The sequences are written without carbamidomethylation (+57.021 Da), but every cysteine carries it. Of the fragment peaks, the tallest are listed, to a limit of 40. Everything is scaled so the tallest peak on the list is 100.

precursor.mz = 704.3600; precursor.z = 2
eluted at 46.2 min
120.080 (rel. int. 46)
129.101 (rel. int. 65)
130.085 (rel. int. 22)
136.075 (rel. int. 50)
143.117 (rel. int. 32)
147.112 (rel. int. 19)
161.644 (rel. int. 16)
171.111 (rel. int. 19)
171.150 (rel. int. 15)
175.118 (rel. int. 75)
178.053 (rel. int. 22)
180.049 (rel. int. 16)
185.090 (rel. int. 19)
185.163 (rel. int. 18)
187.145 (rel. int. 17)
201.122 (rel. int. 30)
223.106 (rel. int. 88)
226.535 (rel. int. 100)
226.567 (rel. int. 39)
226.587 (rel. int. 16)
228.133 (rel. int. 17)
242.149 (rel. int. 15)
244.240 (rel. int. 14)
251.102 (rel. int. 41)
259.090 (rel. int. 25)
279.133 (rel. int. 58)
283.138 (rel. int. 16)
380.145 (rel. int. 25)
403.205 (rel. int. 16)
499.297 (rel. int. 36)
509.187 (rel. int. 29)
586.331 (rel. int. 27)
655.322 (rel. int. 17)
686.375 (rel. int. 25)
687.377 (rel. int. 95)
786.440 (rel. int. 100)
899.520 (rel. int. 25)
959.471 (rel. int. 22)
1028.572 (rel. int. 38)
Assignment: SYEEIVTSPQVR
Reliability: 0.99
Modified residues: none | Formula: C61H98N16O22 | Precursor error: +0.9 ppm | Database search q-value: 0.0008 | Order not shown by the fragments: S1-Y2, P9-V11
Peak annotations:
136.075 immonium Y
175.118 y1
185.090 int SP
201.122 int VT
223.106 a2
228.133 int QV
251.102 b2
259.090 int EE
380.145 b3
499.297 y4
509.187 b4
586.331 y5
687.377 y6
786.440 y7
899.520 y8
1028.572 y9

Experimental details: The sample: material: tomb wall material. Cleaved with trypsin. The instrument in this experiment was Orbitrap Exploris 480.